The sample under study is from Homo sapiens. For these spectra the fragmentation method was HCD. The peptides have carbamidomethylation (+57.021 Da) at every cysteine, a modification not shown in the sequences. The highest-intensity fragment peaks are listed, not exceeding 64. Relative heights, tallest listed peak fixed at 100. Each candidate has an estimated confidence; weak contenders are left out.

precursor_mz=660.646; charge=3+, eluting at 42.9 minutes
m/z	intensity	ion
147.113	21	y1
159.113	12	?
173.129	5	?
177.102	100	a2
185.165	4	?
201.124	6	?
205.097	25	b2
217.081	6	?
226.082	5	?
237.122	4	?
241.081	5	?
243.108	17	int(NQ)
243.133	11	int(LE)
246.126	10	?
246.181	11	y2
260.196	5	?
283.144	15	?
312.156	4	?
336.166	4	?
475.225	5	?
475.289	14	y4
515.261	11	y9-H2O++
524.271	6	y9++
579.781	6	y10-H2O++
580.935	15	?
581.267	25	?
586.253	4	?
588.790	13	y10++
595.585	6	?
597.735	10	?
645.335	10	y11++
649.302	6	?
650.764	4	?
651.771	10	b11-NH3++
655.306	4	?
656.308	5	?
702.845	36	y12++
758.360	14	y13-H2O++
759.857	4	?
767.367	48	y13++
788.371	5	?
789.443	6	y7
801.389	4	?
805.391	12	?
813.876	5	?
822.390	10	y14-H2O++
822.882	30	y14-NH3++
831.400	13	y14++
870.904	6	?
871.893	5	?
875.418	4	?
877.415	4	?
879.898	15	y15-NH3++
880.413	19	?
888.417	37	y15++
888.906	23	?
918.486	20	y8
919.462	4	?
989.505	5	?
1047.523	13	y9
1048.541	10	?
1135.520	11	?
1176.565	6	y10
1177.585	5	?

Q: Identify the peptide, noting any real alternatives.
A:
1) GFNQEDLEEEKGETQVK | 99%

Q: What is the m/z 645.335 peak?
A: m/z 645.335 is y11++: the last 11 residues (LEEEKGETQVK), charge 2+.

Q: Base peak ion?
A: The peak at m/z 177.102 belongs to a2, i.e. the first 2 residues (GF), charge 1+, minus CO.